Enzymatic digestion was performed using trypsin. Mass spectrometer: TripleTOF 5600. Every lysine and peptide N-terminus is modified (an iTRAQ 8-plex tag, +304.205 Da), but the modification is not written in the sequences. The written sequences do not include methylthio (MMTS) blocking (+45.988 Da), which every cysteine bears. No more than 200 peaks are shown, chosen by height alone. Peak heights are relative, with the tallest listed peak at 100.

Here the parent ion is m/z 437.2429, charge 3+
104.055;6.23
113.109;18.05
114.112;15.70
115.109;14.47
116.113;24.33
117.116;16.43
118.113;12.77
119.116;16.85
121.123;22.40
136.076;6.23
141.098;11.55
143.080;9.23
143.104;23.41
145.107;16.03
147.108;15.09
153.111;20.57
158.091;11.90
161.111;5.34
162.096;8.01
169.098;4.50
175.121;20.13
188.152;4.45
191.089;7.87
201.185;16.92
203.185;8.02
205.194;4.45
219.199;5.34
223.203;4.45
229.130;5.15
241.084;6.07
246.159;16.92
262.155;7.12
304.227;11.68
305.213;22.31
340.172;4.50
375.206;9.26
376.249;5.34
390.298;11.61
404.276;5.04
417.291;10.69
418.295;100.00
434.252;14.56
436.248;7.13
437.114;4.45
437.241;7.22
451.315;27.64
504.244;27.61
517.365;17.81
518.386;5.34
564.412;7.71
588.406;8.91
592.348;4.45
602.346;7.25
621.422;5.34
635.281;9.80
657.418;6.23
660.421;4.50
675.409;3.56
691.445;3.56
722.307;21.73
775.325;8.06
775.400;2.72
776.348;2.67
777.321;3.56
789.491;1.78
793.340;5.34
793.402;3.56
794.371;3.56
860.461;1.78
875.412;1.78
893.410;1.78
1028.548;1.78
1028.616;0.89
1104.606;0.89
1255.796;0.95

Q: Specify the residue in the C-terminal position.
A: Arginine, written R.

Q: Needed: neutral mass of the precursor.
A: In daltons, 1308.707, from (m/z − 1.00728) × 3.

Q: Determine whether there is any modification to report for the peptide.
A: No, there is none to report.

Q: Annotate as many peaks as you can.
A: [(104.055, "imm M"), (113.109, "tag reporter"), (114.112, "tag reporter"), (115.109, "tag reporter"), (116.113, "tag reporter"), (117.116, "tag reporter"), (118.113, "tag reporter"), (119.116, "tag reporter"), (158.091, "y1-NH3"), (175.121, "y1"), (229.130, "y2-NH3"), (246.159, "y2"), (305.213, "whole tag"), (390.298, "a1"), (418.295, "b1"), (437.241, "prec^3"), (504.244, "y4"), (517.365, "b2"), (588.406, "b3"), (635.281, "y5"), (657.418, "b4-H2O"), (722.307, "y6"), (775.325, "y7-H2O"), (793.340, "y7")]

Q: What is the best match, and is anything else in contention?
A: LVASMEEAR
Confidence: 0.99

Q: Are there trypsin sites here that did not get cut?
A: None present.

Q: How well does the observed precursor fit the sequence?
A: The m/z calculates to 437.2411, so the error is +4.1 ppm.